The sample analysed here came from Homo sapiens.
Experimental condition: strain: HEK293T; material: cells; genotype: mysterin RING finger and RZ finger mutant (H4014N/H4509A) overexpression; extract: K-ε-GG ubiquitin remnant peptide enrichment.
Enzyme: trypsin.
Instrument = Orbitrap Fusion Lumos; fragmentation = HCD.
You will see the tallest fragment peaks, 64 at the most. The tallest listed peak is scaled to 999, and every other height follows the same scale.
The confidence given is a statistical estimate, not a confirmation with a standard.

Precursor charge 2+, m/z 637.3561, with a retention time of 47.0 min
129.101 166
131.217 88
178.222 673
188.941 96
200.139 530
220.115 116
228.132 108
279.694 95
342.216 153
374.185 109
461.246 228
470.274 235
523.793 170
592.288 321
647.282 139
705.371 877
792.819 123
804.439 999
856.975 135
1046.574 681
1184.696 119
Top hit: NIK(+114.04)VIMATNR 50% or NIK(+114.04)VLMATNR 50%
Fragment assignments under the best match: 461.246: y4 | 592.288: y5 +M | 705.371: y6 +I | 804.439: y7 +V | 1046.574: y8 +K(+114.04) | 523.793: y8²⁺ | 228.132: b2 +NI | 470.274: b3 +K(+114.04) | 200.139: a2 | 342.216: int(K(+114.04)V)